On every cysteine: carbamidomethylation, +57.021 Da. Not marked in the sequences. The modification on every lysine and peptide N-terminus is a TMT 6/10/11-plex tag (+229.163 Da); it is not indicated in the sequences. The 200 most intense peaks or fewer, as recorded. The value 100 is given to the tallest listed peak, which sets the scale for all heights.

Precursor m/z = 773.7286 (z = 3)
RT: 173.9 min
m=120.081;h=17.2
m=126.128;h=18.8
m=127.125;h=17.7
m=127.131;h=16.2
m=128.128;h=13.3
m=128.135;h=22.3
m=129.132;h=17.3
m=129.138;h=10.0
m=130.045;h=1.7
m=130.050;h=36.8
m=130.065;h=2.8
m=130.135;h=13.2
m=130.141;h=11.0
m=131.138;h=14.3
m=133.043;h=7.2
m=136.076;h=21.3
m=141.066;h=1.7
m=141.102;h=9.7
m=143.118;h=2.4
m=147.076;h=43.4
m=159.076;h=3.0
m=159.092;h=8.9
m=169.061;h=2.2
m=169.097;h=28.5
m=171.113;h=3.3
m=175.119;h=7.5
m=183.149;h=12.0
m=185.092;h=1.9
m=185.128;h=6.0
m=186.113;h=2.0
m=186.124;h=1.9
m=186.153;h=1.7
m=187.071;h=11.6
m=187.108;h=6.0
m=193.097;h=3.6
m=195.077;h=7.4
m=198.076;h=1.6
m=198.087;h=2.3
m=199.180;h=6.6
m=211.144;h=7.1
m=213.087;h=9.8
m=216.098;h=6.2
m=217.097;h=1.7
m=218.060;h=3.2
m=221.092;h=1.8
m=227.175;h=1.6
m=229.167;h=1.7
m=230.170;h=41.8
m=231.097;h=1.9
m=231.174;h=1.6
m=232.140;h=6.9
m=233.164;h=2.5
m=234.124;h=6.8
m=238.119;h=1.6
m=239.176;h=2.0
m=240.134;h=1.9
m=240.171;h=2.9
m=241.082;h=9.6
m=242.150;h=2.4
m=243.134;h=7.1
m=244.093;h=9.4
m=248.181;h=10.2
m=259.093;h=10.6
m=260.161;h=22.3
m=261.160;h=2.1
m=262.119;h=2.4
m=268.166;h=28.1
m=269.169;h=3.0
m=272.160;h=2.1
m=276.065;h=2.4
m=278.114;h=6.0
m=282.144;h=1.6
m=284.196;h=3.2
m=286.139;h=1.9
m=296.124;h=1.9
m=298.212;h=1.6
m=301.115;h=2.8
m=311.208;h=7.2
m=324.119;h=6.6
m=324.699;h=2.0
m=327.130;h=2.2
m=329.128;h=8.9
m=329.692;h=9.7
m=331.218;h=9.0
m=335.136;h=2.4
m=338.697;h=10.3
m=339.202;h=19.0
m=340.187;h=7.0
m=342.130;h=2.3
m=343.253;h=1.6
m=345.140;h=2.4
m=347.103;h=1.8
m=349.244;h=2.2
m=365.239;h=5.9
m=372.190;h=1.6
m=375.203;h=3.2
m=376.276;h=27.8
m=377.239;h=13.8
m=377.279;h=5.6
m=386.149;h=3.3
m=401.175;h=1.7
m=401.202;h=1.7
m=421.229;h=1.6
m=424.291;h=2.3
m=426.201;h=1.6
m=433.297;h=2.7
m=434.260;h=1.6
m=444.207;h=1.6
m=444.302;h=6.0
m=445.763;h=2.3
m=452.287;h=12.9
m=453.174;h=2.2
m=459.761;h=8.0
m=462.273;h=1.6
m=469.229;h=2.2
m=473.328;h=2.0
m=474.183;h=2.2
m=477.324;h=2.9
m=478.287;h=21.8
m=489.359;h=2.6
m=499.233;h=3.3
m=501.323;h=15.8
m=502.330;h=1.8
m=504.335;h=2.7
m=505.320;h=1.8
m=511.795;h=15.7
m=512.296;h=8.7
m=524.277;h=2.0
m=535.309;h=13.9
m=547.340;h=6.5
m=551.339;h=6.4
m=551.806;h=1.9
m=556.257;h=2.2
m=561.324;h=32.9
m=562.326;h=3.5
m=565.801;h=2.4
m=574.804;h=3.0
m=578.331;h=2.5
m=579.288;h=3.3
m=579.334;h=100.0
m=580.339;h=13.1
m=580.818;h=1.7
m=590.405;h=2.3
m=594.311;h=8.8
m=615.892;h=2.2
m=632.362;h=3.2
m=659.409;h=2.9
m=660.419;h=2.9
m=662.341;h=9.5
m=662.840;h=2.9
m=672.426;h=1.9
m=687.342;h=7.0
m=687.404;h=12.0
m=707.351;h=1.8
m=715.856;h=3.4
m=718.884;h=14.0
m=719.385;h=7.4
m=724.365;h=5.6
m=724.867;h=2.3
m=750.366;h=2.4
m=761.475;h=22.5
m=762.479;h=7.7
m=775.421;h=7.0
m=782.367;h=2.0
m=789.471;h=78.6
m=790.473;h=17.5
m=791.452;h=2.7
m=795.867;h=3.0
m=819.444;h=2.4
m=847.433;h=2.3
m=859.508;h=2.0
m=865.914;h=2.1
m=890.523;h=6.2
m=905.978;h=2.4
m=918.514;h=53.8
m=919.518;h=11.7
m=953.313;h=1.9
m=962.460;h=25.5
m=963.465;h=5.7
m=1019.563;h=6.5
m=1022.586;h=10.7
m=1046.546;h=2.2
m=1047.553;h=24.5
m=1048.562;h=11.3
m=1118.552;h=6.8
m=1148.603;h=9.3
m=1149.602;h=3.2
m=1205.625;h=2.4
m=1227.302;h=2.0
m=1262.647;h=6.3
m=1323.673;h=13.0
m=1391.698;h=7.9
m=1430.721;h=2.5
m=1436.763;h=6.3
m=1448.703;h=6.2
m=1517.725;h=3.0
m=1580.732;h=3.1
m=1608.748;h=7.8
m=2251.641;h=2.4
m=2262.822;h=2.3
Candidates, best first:
1. FTTPIEETGGEGCPAVALIQ	0.99
Modifications: only the fixed ones | Elemental formula: C99[13C]4H164N23[15N]O34S | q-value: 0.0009 | From protein: Tumor necrosis factor receptor superfamily member 12A (TNFRSF12A, Q9NP84) | Organism: Homo sapiens | Residues the ladder does not order: P4-I5, P14-L18
Annotated peaks: imm. F = 120.08 | reporter ion = 126.13 | reporter ion = 127.13 | reporter ion = 127.13 | reporter ion = 128.13 | reporter ion = 128.14 | reporter ion = 129.13 | reporter ion = 129.14 | reporter ion = 130.14 | reporter ion = 130.14 | reporter ion = 131.14 | imm. C(cam) = 133.04 | y1 = 147.08 | int. TGG-H2O = 198.09 | int. TGG = 216.10 | tag ion = 230.17 | tag ion+i = 231.17 | y2-H2O = 242.15 | y2-NH3 = 243.13 | int. GGE = 244.09 | y2 = 260.16 | int. PAV = 268.17 | int. PAV+i = 269.17 | int. VAL = 284.20 | int. ALI = 298.21 | int. GGEG = 301.12 | int. CPA = 329.13 | int. PAVA = 339.20 | int. PIE = 340.19 | int. ETGG = 345.14 | int. EGC = 347.10 | a1 = 349.24 | b1 = 377.24 | int. GCPA = 386.15 | int. PAVAL = 452.29 | int. PIEE = 469.23 | b2 = 478.29 | a3 = 551.34 | b3-H2O = 561.32 | b3-H2O+i = 562.33 | b3 = 579.33 | b3+i = 580.34 | a5 = 761.48 | a5+i = 762.48 | b5 = 789.47 | b5+i = 790.47 | a6 = 890.52 | b6 = 918.51 | b6+i = 919.52 | a7 = 1019.56 | b7 = 1047.55 | b7+i = 1048.56 | b8 = 1148.60 | b8+i = 1149.60 | b9 = 1205.63 | b10 = 1262.65 | b11 = 1391.70 | b12 = 1448.70 | b13 = 1608.75

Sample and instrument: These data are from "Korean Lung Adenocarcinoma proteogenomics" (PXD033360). Derived from Homo sapiens. Experimental condition: material: lung tissue; clinical group: never-smoker lung adenocarcinoma without EGFR or ALK alteration; extract: tryptic peptides, high-pH reversed-phase fraction, global proteome; fraction: 9. The proteins had been digested by trypsin. Mass spectrometer Q Exactive, fragmentation HCD.